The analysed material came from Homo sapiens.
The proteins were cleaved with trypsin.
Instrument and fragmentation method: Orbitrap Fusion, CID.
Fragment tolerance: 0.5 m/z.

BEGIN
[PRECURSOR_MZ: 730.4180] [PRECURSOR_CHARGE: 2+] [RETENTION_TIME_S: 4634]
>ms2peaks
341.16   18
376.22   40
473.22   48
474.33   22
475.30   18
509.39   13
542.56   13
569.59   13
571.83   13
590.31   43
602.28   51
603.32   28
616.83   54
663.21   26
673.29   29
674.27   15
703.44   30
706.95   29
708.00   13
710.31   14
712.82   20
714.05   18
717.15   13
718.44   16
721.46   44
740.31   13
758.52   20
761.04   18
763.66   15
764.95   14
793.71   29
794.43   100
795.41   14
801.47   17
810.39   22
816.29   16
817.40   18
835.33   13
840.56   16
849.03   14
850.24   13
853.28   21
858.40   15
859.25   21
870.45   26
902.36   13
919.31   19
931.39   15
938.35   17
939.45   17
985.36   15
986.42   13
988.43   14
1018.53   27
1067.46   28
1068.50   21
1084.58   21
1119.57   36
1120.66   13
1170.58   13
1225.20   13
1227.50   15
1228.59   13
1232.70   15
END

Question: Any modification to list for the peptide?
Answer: Yep: a TMT 6/10/11-plex tag on K11.

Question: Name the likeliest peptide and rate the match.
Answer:
1) NILTSNNIDVK[TMT6plex] (confidence 99%)

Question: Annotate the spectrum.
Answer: 376.22 = y1 +K[TMT6plex]; 475.30 = y2 +V; 590.31 = y3 +D; 703.44 = y4 +I; 817.40 = y5 +N; 931.39 = y6 +N; 1018.53 = y7 +S; 1119.57 = y8 +T; 1232.70 = y9 +L; 616.83 = y9(2+); 341.16 = b3 +NIL; 870.45 = b8; 1084.58 = b10 +DV; 740.31 = b7-NH3; 1067.46 = b10-NH3; 721.46 = prec-H2O(2+); 1068.50 = b10-NH3 iso1; 1120.66 = y8 iso1

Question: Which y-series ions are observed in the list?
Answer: y1, y2, y3, y4, y5, y6, y7, y8 and y9.